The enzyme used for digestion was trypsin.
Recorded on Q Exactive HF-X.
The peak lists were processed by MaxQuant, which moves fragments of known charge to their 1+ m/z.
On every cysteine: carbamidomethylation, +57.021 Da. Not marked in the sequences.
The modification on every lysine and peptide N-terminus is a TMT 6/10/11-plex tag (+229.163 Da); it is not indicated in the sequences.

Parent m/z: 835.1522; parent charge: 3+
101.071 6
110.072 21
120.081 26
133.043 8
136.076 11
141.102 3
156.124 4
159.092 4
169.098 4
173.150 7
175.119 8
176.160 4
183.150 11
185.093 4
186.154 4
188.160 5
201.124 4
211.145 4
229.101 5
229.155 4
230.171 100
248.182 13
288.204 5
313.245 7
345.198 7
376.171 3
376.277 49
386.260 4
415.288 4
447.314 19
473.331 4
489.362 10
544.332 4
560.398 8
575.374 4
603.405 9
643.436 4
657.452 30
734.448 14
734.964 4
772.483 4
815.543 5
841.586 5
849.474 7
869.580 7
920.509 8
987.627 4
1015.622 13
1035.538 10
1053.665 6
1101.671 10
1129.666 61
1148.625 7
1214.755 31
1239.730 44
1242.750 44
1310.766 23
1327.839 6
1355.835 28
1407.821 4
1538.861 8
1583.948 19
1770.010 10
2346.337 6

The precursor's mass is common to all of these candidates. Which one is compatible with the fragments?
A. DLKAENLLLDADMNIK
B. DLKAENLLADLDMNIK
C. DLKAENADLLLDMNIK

Option A, DLKAENLLLDADMNIK. Matched b and y ions stand at 17 for A, 13 for B and 10 for C.

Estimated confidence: 99%
Labelled peaks: y1 +K 376.277 | y2 +I 489.362 | y3 +N 603.405 | y4 +M 734.448 | y5 +D 849.474 | y6 +A 920.509 | y7 +D 1035.538 | y8 +L 1148.625 | b1 +D 345.198 | b3 +LK 815.543 | b5 +AE 1015.622 | b6 +N 1129.666 | b7 +L 1242.750 | b8 +L 1355.835 | b9^2 +L 734.964 | b10 +D 1583.948 | b12 +AD 1770.010 | a5 987.627 | a6 1101.671 | a7 1214.755 | a8 1327.839 | cleaved tag 230.171